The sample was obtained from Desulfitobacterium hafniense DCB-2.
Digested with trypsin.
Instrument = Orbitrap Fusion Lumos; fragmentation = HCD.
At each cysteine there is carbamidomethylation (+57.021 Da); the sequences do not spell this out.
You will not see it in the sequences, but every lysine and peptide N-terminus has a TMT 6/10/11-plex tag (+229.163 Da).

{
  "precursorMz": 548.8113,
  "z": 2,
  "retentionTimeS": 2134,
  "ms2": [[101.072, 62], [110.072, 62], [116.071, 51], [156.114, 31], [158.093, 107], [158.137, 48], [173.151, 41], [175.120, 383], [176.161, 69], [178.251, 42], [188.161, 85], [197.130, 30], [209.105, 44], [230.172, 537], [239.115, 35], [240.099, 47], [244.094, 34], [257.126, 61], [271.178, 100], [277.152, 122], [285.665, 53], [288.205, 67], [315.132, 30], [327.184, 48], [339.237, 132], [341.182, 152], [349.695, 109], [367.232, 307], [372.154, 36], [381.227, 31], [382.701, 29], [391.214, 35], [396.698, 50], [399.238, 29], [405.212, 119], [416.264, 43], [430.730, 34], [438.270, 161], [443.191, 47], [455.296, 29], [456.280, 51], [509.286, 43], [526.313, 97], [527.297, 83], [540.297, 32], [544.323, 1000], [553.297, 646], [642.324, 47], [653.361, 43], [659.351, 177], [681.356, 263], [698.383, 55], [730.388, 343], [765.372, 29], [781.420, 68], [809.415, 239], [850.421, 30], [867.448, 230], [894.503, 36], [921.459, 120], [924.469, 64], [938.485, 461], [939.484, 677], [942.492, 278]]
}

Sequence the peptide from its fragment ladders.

The 2+ precursor ion, m/z 548.8113, has neutral mass 1095.608 Da.

Take water plus a proton (19.018) as the start and read the y series from the C-terminus:
y1 175.120: +156.102 = R
y2 288.205: +113.085 = L/I
y3 416.264: +128.059 = Q
y4 544.323: +128.059 = Q
y5 659.351: +115.028 = D
y6 730.388: +71.037 = A
Subtract the last y ion from the whole peptide (MH+): 366.23 = H with the terminal +229.16

Start at 1.007 (a proton) and follow the b series from the N-terminus:
b1 367.232: +366.225 = H with the terminal +229.16
b2 438.270: +71.038 = A
b3 553.297: +115.027 = D
b4 681.356: +128.059 = Q
b5 809.415: +128.059 = Q
Interval from the last b ion to the full peptide (MH+ less H2O): 269.19 = a mass that would fit L/I + R

Answer: the peptide is HADQQIR, with calculated mass 1095.599 Da. The masses do not tell L from I, so that choice is not read from the ladders.

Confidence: 0.99
Labelled peaks: 101.072 = Imm-Q | 110.072 = Imm-H | 158.093 = y1-NH3 | 175.120 = y1 | 230.172 = intact tag | 244.094 = internal-DQ | 257.126 = internal-QQ | 271.178 = y2-NH3 | 288.205 = y2 | 315.132 = internal-ADQ | 339.237 = a1 | 341.182 = b4++ | 367.232 = b1 | 372.154 = internal-DQQ | 396.698 = b5-NH3++ | 399.238 = y3-NH3 | 405.212 = b5++ | 416.264 = y3 | 438.270 = b2 | 443.191 = internal-ADQQ | 526.313 = y4-H2O | 527.297 = y4-NH3 | 540.297 = parent-NH3++ | 544.323 = y4 | 553.297 = b3 | 642.324 = y5-NH3 | 653.361 = a4 | 659.351 = y5 | 681.356 = b4 | 730.388 = y6 | 781.420 = a5 | 809.415 = b5